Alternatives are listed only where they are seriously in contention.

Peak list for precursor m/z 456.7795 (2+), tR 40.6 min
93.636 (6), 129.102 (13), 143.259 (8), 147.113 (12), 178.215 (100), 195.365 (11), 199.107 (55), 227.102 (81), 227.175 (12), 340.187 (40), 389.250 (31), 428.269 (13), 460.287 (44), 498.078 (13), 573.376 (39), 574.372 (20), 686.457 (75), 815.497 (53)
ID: PELLAK(gg)K
Reliability: confident
Mods: a diglycine remnant of ubiquitin on K6
Molecular formula: C41H73N11O12
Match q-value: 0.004
Precursor neutral mass: 911.544 Da
Cleavage: one end was not made by the enzyme
Annotation: y1-H2O 129.102 | y1 147.113 | a2 199.107 | b2 227.102 | internal-LL 227.175 | b3 340.187 | y2 389.250 | y3 460.287 | y4 573.376 | y5 686.457 | y6 815.497

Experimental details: Sample organism: Homo sapiens. The sample: strain: HEK293T; material: cells; extract: K-ε-GG ubiquitin remnant peptide enrichment. Proteins were subjected to digestion with trypsin. MS2 spectra: HCD, acquired on Orbitrap Fusion Lumos.